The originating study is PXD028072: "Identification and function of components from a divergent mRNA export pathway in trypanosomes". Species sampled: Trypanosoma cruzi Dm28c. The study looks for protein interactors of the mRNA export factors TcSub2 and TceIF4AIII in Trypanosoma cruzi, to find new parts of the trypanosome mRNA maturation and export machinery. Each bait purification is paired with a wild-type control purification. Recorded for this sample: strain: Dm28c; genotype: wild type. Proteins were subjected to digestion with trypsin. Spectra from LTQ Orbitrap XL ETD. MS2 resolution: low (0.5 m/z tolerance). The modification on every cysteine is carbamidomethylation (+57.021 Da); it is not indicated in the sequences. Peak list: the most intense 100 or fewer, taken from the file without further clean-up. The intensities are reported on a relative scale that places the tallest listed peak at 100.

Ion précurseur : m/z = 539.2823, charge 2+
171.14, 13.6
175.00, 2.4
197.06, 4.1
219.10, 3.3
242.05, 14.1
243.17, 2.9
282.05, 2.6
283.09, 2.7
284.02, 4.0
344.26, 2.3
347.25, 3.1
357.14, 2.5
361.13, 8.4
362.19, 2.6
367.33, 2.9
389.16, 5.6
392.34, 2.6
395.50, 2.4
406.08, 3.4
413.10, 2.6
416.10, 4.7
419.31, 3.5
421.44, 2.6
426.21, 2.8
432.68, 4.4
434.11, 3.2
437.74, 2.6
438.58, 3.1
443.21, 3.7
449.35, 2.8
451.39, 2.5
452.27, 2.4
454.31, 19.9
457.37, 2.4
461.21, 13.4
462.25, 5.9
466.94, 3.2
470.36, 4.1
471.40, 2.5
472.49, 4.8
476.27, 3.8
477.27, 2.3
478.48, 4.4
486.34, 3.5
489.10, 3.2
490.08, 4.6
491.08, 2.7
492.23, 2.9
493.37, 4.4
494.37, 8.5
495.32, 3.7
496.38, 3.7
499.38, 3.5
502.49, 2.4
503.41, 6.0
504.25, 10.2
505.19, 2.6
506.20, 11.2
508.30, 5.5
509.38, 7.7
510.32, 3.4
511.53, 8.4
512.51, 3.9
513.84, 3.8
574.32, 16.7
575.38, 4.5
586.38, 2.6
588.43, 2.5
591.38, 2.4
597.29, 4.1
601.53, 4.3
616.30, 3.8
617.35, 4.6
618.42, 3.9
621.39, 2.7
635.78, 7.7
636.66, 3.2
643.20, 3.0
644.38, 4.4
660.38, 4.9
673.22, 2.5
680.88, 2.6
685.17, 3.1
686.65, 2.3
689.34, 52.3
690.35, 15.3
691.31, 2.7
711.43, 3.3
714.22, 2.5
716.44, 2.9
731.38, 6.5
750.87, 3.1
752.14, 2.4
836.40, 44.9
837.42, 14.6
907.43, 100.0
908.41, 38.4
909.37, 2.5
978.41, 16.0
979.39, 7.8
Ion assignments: b2 at 171.14 | b3 at 242.05 | y3 at 347.25 | a4 at 361.13 | b4 at 389.16 | y4-H2O at 443.21 | y8(2+) at 454.31 | y4 at 461.21 | b5 at 504.25 | b5 iso1 at 505.19 | y5 at 574.32 | y5 iso1 at 575.38 | b6 at 617.35 | y6 at 689.34 | y6 iso1 at 690.35 | b7 at 731.38 | y7 at 836.40 | y7 iso1 at 837.42 | y8 at 907.43 | y8 iso1 at 908.41 | y9 at 978.41 | y9 iso1 at 979.39
Peptide: VAAFDINAEK
Probability: 0.99
PTMs: none
Calculated mass: 1076.5502 Da
Mass error: -0.2 ppm
Protein match: Mitochondrial processing peptidase alpha subunit (TCDM_06891, V5BB16)
Protein positions: 336-345
Precursor neutral mass: 1076.550 Da
Order taken from the database: A8-K10